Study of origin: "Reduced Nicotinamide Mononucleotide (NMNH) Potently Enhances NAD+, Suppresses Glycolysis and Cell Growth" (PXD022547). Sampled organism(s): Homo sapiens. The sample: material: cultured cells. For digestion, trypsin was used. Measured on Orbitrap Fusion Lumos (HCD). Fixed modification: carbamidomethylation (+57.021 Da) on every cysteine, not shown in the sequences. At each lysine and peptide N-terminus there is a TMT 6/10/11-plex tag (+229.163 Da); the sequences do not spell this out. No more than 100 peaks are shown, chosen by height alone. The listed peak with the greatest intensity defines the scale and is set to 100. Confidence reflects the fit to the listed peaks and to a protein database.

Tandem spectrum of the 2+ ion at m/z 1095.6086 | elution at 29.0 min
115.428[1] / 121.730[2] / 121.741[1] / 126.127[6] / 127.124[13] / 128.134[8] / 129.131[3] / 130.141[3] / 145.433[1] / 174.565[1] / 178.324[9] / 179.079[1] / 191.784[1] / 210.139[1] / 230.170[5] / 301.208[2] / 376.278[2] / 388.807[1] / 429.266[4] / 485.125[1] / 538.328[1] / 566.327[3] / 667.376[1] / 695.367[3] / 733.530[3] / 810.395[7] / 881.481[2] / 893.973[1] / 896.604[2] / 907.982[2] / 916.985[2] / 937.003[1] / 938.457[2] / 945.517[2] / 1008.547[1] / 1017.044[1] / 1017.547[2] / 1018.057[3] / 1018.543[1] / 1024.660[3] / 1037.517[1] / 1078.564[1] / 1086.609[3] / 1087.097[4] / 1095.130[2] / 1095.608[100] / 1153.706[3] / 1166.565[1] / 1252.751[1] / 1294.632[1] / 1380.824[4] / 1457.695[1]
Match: AQHEDQVEQYKK
Estimated confidence: firm, 99%
Modifications: only the fixed ones
Precursor mass error: -1.0 ppm
Backbone bonds with an ion: 11 of 11
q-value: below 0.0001
Protein match: Prelamin-A/C (LMNA, P02545)
Matched peaks: 1095.608 p(2+) | 127.124 reporter | 128.134 reporter | 810.395 b5 | 126.127 reporter | 230.170 intact tag | 1380.824 y7 | 429.266 b2 | 1087.097 p-17(2+) | 130.141 reporter | 1153.706 y5 | 129.131 reporter | 1086.609 p-18(2+) | 733.530 y2 | 695.367 b4 | 566.327 b3 | 1024.660 y4 | 938.457 b6 | 301.208 b1 | 881.481 y10(2+) | 896.604 y3 | 376.278 y1 | 907.982 b11(2+) | 945.517 y11(2+) | 1037.517 b7 | 1294.632 b9 | 1166.565 b8 | 937.003 y11-17(2+) | 1252.751 y6 | 1457.695 b10 | 538.328 a3 | 667.376 a4